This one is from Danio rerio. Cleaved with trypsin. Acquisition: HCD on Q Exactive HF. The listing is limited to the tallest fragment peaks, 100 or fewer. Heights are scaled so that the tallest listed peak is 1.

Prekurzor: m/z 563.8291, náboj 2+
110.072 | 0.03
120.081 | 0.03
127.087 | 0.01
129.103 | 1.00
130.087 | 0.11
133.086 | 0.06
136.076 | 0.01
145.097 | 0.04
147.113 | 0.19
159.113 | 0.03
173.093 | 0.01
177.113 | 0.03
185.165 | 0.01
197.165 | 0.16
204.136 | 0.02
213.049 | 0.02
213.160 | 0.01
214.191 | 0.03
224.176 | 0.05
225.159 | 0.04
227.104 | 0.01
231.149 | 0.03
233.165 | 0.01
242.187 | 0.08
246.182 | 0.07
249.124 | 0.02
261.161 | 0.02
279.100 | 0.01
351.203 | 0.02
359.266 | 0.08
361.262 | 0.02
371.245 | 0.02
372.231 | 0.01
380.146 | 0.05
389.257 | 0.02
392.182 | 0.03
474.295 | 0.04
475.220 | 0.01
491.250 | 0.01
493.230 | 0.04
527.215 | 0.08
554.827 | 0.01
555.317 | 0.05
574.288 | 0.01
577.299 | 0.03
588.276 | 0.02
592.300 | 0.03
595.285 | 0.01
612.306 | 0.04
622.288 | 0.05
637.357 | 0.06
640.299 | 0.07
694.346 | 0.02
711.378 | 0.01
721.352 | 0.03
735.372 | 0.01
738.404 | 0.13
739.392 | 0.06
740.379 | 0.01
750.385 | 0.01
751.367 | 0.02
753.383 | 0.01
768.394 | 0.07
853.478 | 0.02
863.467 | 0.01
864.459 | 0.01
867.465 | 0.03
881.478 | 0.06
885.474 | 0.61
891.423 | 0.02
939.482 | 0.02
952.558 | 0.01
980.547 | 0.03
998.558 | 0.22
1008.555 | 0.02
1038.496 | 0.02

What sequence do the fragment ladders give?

Precursor record: m/z 563.8291 | charge 2+ | neutral mass 1125.644 Da.

Beginning at water plus a proton (19.018), read the y ions from the C-terminus:
y1 147.113: +128.095 = K
y2 246.182: +99.069 = V
y3 359.266: +113.084 = L/I
y4 474.295: +115.029 = D
y5 637.357: +163.062 = Y
y6 738.404: +101.047 = T
y7 885.474: +147.070 = F
y8 998.558: +113.084 = L/I
Step from the last y ion to MH+: 128.09 = K

b series read N-terminus first; origin at a proton (1.007):
b2 242.187: +241.180 = a gap that could be K + L/I
b3 389.257: +147.070 = F
b? 768.394: +379.137 = a gap of unknown composition
b? 881.478: +113.084 = L/I
b? 980.547: +99.069 = V
The gap from the last b ion to the whole peptide (MH+, less water) is 128.09, which corresponds to K

Spectrum assigned to KIFTYDLVK (calc. 1125.643 Da). Caveat: nothing in these steps tells L from I.

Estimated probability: 0.99
Peak annotations:
immonium F 120.081
y1-H2O 129.103
y1-NH3 130.087
immonium Y 136.076
y1 147.113
internal-LV-CO 185.165
internal-LV 213.160
a2 214.191
b2-H2O 224.176
b2-NH3 225.159
internal-IF-CO 233.165
b2 242.187
y2 246.182
internal-FT 249.124
internal-IF 261.161
internal-YD 279.100
y3 359.266
a3 361.262
b3-H2O 371.245
b3-NH3 372.231
internal-TYD 380.146
b3 389.257
internal-YDL 392.182
y4 474.295
internal-YDLV 491.250
internal-TYDL 493.230
internal-FTYD 527.215
precursor-H2O++ 554.827
precursor-NH3++ 555.317
y5 637.357
y6 738.404
b6-H2O 750.385
b6-NH3 751.367
b6 768.394
a7 853.478
b7-H2O 863.467
b7-NH3 864.459
y7-H2O 867.465
b7 881.478
y7 885.474
a8 952.558
b8 980.547
y8 998.558
Further peaks fit a co-eluting peptide: ATETIHFAENPEFGK, charge 3, m/z 564.27; its peaks: b2 173.093, y2 204.136, y3 351.203, y5 577.299, y8 891.423, y9 1038.496